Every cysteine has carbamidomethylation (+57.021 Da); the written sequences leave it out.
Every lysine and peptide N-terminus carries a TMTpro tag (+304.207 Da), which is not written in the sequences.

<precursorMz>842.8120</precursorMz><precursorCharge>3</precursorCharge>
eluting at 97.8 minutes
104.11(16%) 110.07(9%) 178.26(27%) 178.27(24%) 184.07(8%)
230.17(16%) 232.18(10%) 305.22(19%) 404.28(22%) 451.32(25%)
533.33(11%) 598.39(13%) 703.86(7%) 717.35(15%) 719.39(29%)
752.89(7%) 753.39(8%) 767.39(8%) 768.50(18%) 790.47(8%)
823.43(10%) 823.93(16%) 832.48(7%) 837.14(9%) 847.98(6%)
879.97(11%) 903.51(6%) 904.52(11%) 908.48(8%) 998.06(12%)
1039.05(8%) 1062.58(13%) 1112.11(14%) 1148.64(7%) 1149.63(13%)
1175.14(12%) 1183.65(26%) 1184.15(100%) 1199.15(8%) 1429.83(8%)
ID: VEADLAGHGQEVLIGLFK, carrying a sodium ion in place of a proton (+21.982 Da) at an undetermined site
Estimated probability: 0.90
Observed mass: 2525.414 Da
Ions assigned:
ion	m/z
y1	451.32
y2	598.39
y4	768.50
y10	1429.83
y13^2+	847.98
y14^2+	904.52
b1	404.28
b2	533.33
b4	719.39
b5	832.48
b6	903.51
b11^2+	717.35
b13^2+	823.43
b14^2+	879.97
b15^2+	908.48
p-NH3^3+	837.14
immonium H	110.07
cleaved tag	305.22
b13^2+ iso1	823.93

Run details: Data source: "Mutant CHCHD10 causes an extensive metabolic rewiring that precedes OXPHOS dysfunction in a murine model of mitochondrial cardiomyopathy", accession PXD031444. The sample is from Mus musculus. Recorded for this sample: material: heart. The proteins were cleaved with trypsin. Fragmentation: HCD; instrument: Orbitrap Fusion Lumos.